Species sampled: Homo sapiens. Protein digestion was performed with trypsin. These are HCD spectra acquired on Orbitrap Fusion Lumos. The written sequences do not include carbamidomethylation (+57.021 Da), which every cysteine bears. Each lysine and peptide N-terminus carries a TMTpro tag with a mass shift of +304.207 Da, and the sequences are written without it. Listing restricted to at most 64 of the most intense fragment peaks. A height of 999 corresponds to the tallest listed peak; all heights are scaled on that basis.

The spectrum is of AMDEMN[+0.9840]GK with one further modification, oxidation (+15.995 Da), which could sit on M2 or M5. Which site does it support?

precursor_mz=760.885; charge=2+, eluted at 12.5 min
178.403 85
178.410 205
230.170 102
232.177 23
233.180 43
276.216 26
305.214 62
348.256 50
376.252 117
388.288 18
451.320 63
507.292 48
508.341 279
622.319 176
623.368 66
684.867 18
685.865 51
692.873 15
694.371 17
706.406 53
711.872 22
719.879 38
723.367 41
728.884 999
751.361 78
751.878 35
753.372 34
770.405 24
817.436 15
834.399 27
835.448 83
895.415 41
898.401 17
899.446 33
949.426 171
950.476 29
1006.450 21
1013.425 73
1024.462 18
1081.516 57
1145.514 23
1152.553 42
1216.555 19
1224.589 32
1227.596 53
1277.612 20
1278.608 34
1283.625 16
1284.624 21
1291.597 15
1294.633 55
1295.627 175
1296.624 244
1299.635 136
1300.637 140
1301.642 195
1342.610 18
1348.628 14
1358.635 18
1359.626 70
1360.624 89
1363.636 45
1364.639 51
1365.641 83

Looking at b2 at 507.292, b3 at 622.319 and b4 at 751.361, the match is with M5, not with M2. Position of the modification: M5. Written out: AMDEM[+15.9949]N[+0.9840]GK.

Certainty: 99%
Fragment matches: y1 (451.320); y2 (508.341); y3 (623.368); y4 (770.405); y5 (899.446); y7 (1145.514); b1 (376.252); b2 (507.292); b3 (622.319); b4 (751.361); b5 (898.401); b6 (1013.425); y4-CH4SO (706.406); y4-NH3 (753.372); y5-CH4SO (835.448); y6-CH4SO (950.476); y7-CH4SO (1081.516); b5-CH4SO (834.399); b6-CH4SO (949.426); b7-CH4SO (1006.450); a1 (348.256); a4 (723.367); parent-CH4SO^2+ (728.884); parent-H2O^2+ (751.878); cleaved tag (305.214)